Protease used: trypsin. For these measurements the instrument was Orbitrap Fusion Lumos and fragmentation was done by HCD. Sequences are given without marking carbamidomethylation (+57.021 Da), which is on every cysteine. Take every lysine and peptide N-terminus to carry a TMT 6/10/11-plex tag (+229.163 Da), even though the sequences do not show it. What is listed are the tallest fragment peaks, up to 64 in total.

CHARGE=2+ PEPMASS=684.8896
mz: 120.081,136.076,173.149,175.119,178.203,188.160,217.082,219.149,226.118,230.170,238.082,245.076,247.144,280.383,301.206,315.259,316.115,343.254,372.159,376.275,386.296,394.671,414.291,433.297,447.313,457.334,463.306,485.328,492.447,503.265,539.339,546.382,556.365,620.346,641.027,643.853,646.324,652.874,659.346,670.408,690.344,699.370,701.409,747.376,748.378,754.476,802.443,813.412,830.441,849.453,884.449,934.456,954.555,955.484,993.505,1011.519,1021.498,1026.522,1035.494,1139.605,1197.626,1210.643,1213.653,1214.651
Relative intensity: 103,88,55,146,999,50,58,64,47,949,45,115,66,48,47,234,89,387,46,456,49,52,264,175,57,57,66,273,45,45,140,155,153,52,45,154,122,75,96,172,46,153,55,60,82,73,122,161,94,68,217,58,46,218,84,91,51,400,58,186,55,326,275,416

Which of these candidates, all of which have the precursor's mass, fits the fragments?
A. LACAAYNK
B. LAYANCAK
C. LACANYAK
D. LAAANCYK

Select D (LAAANCYK). Matched fragment ions of the b and y series: 6 for A, 7 for B, 7 for C and 14 for D.

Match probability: 99%
Annotation:
- 136.08: immonium Y
- 230.17: whole tag
- 315.26: a1
- 343.25: b1
- 376.28: y1
- 386.30: a2
- 414.29: b2
- 457.33: a3
- 485.33: b3
- 539.34: y2
- 556.37: b4
- 670.41: b5
- 699.37: y3
- 802.44: a6
- 813.41: y4
- 830.44: b6
- 884.45: y5
- 955.48: y6
- 993.51: b7
- 1026.52: y7